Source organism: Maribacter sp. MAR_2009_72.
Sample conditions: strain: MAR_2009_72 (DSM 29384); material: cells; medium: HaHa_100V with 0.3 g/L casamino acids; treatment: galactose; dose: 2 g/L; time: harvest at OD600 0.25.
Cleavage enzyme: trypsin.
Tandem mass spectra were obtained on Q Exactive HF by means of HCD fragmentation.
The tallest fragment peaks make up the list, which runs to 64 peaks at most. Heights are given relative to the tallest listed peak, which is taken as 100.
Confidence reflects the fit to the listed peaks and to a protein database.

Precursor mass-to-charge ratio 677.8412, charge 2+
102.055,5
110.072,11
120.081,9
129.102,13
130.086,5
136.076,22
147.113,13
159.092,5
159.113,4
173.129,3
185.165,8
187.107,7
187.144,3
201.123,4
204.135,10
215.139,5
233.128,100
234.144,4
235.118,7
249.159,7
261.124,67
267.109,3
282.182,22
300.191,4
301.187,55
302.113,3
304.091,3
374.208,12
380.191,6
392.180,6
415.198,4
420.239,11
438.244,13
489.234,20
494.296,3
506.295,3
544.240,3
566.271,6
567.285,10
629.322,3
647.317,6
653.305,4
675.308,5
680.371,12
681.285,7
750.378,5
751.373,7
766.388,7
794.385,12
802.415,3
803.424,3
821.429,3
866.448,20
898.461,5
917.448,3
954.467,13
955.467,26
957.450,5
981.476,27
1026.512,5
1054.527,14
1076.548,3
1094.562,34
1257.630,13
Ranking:
1. PYLDWIEHPGK, probability 0.99
Modifications: none; Monoisotopic mass: 1353.6717 Da; Precursor mass error: -2.9 ppm; Backbone bonds with an ion: 10 of 10; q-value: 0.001; Source protein: RagB/SusD family nutrient uptake outer membrane protein (V1I91_14015, A0ABU7IW30); Peptide ends: one end was not made by the enzyme; Residues the ladder does not order: none
Peak assignments: immonium E 102.055 | immonium H 110.072 | y1-H2O 129.102 | y1-NH3 130.086 | immonium Y 136.076 | y1 147.113 | immonium W 159.092 | y2-NH3 187.107 | y2 204.135 | a2 233.128 | int(HP) 235.118 | b2 261.124 | int(EH) 267.109 | y3 301.187 | int(DW) 302.113 | b3 374.208 | int(IEH) 380.191 | int(YLD) 392.180 | int(LDW) 415.198 | y4 438.244 | b4 489.234 | int(DWIE) 544.240 | int(WIEH) 566.271 | y5 567.285 | y10(2+) 629.322 | a5 647.317 | b5 675.308 | y6 680.371 | y7 866.448 | b7 917.448 | y8 981.476 | y9-H2O 1076.548 | y9 1094.562 | y10 1257.630